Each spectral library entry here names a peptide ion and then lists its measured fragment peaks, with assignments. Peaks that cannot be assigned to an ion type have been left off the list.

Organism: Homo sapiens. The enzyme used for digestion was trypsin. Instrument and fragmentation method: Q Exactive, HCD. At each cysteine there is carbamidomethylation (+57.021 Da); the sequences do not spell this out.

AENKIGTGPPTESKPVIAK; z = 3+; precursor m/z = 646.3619
102.0552 = 9 E immonium
127.0865 = 10 int(GP-28)
129.1021 = 100 y1-18
130.0861 = 29 y1-17
147.1125 = 54 y1
155.0812 = 16 int(GP)
173.0919 = 37 a2
197.1282 = 10 int(PV)
200.1391 = 8 y2-18
201.0868 = 37 b2
216.1340 = 7 int(SK)
218.1497 = 49 y2
243.1449 = 33 int(NK)
310.2119 = 9 int(PVI)
315.1295 = 13 b3
331.2334 = 16 y3
356.2287 = 8 int(NKI)
426.1940 = 7 b4-17
443.2242 = 15 b4
527.3542 = 59 y5
535.3158 = 11 y10^2
538.2972 = 14 b5-18
556.3079 = 34 b5
574.8360 = 11 y11-18^2
579.6665 = 7 y17^3
583.8414 = 62 y11^2
612.3517 = 30 y12^2
640.3544 = 7 p-18^3
640.6892 = 14 p-17^3
655.4478 = 10 y6
662.8760 = 10 y13^2
682.3832 = 11 y14-18^2
691.3863 = 43 y14^2
738.9235 = 9 y15-18^2
742.4802 = 34 y7
747.9279 = 28 y15^2
753.3864 = 15 b8-18
771.3974 = 56 b8
811.9744 = 10 y16^2
868.9963 = 15 y17^2
871.5225 = 22 y8
972.5707 = 30 y9
1051.6182 = 13 y10-18
1069.6223 = 84 y10
1166.6769 = 10 y11
Confidence: 0.99

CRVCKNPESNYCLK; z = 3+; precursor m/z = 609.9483
129.1021 = 82 y1-18
130.0860 = 31 y1-17
133.0428 = 15 a1
136.0753 = 15 Y immonium
147.1125 = 46 y1
199.1077 = 18 int(PE-28)
209.0919 = 8 int(PE-18)
227.1024 = 20 int(PE)
260.1965 = 10 y2
317.1386 = 9 b2
400.6855 = 27 b6-18^2
401.1772 = 72 b6-17^2
409.6910 = 55 b6^2
416.2073 = 8 b3
420.2265 = 17 y3
458.2159 = 7 b7^2
496.7279 = 12 y8-18^2
505.7336 = 56 y8^2
522.7377 = 7 b8^2
576.2361 = 31 b4
583.2898 = 13 y4
604.2706 = 17 p-17^3
697.3306 = 14 y5
704.3308 = 63 b5
784.3644 = 85 y6
790.3769 = 12 a6
800.3646 = 7 b6-18
801.3433 = 24 b6-17
818.3732 = 60 b6
895.3936 = 10 y7-18
913.4056 = 35 y7
992.4492 = 7 y8-18
1010.4588 = 100 y8
1124.5077 = 8 y9
Confidence: 0.99